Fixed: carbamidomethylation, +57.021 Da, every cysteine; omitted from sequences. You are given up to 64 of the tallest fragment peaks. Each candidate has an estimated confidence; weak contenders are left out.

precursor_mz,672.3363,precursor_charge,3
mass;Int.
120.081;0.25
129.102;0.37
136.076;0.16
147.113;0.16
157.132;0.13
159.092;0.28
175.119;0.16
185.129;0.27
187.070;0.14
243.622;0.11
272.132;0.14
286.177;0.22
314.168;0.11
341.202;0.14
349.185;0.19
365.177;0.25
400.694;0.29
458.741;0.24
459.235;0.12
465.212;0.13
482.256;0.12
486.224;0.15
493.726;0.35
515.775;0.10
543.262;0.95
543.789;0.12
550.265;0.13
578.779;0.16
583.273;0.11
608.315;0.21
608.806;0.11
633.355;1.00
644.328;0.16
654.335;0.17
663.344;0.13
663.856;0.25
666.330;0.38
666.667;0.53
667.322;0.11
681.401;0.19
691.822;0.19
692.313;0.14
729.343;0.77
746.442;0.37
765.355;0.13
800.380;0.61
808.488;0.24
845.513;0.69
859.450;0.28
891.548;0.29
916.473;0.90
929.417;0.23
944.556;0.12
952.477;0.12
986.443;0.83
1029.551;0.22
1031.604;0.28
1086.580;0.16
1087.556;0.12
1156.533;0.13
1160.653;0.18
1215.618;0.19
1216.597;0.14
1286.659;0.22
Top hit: MRVVFPEGLGEAWGHSSR [0.99]
Mods: none
Monoisotopic mass: 2013.9843 Da
Precursor error: +1.4 ppm
Intensity explained: 65%
Precursor neutral mass: 2013.987 Da
Matched peaks:
m/z 120.081: immonium F
m/z 159.092: immonium W
m/z 175.119: y1+
m/z 187.070: int EG
m/z 243.622: y4++
m/z 272.132: y5++
m/z 349.185: y3+
m/z 365.177: y6++
m/z 400.694: y7++
m/z 458.741: b8++
m/z 465.212: y8++
m/z 493.726: y9++
m/z 543.262: y5+
m/z 543.789: b10++
m/z 550.265: y10++
m/z 578.779: y11++
m/z 583.273: int PEGLGE
m/z 608.315: b11++
m/z 633.355: b5+
m/z 666.330: precursor-H2O+++
m/z 666.667: precursor-NH3+++
m/z 691.822: y13++
m/z 729.343: y6+
m/z 765.355: y14++
m/z 800.380: y7+
m/z 859.450: b7+
m/z 916.473: b8+
m/z 929.417: y8+
m/z 986.443: y9+
m/z 1029.551: b9+
m/z 1086.580: b10+
m/z 1156.533: y11+
m/z 1215.618: b11+
m/z 1286.659: b12+

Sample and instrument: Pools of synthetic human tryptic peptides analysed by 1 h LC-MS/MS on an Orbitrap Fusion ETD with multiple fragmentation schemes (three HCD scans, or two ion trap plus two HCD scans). Recorded for this sample: run type: standard. Precursor fragmentation: HCD. Origin: chemical peptide synthesis.